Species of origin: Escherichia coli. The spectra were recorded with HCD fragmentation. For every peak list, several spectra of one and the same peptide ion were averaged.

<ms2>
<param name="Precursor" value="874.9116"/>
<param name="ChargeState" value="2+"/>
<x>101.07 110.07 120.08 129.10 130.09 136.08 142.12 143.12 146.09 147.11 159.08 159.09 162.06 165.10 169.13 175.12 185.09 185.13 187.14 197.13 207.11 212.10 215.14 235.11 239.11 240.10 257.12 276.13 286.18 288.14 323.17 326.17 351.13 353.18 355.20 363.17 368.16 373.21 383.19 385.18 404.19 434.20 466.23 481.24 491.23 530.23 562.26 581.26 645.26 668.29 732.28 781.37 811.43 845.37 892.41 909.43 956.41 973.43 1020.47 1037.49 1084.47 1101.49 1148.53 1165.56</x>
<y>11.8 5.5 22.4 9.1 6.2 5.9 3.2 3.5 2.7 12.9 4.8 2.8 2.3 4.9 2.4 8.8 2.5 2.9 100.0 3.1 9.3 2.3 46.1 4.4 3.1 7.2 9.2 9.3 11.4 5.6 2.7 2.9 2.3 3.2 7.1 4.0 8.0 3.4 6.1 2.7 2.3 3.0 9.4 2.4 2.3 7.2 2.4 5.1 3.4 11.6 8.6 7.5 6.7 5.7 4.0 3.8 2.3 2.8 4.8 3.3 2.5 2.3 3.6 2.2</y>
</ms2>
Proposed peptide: TIASFQQQLSDM(ox)GY(ox)K, 99%
Elemental formula: C75H117N19O27S | Matched intensity: 79% | Cleavages seen: 12 of 14 | From protein: Isocitrate lyase (aceA, P0A9G6)
What each peak is:
m/z 147.11: y1
m/z 326.17: y2
m/z 383.19: y3
m/z 530.23: y4
m/z 645.26: y5
m/z 732.28: y6
m/z 845.37: y7
m/z 973.43: y8
m/z 1101.49: y9
m/z 215.14: b2
m/z 286.18: b3
m/z 373.21: b4
m/z 129.10: y1-H2O
m/z 130.09: y1-NH3
m/z 466.23: y4-CH4SO
m/z 581.26: y5-CH4SO
m/z 668.29: y6-CH4SO
m/z 781.37: y7-CH4SO
m/z 909.43: y8-CH4SO
m/z 1037.49: y9-CH4SO
m/z 1084.47: y9-NH3
m/z 1165.56: y10-CH4SO
m/z 197.13: b2-H2O
m/z 355.20: b4-H2O
m/z 187.14: a2
m/z 159.08: internal AS
m/z 185.13: internal IA
m/z 207.11: internal SF-CO
m/z 235.11: internal SF
m/z 257.12: internal QQ
m/z 276.13: internal FQ
m/z 363.17: internal SFQ
m/z 385.18: internal QQQ
m/z 404.19: internal FQQ
m/z 434.20: internal ASFQ
m/z 491.23: internal SFQQ
m/z 101.07: imm(Q)
m/z 120.08: imm(F)
m/z 136.08: imm(Y)